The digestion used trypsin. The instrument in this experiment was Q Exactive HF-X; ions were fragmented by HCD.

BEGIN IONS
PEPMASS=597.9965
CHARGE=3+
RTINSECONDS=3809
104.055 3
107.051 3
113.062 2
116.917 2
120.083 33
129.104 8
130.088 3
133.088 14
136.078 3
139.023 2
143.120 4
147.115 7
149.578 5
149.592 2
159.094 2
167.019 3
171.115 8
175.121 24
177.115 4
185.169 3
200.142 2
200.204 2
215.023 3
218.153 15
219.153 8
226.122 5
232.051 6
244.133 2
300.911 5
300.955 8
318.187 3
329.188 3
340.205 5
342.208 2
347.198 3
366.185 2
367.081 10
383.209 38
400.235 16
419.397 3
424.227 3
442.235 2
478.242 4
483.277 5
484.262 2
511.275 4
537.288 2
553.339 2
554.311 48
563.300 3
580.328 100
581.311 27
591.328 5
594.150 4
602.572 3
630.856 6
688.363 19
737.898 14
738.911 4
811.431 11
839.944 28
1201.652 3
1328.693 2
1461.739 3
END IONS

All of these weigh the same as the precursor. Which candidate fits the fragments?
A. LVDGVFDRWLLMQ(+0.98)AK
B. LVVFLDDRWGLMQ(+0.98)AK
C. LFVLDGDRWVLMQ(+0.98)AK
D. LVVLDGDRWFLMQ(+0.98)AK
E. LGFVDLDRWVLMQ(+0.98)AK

Option: E; peptide: LGFVDLDRWVLMQ(+0.98)AK.

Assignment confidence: 99%
Ion assignments:
m/z 104.06: Imm-M
m/z 120.08: Imm-F
m/z 129.10: y_1-H2O
m/z 130.09: y_1-NH3
m/z 143.12: a_2
m/z 147.12: y_1
m/z 159.09: Imm-W
m/z 171.12: b_2
m/z 200.14: y_2-H2O
m/z 218.15: y_2
m/z 318.19: b_3
m/z 329.19: y_3-H2O
m/z 347.20: y_3
m/z 478.24: y_4
m/z 591.33: y_5
m/z 630.86: y_10(2+)
m/z 688.36: y_11(2+)
m/z 737.90: y_12(2+)
m/z 811.43: y_13(2+)
m/z 839.94: y_14(2+)
m/z 1201.65: b_10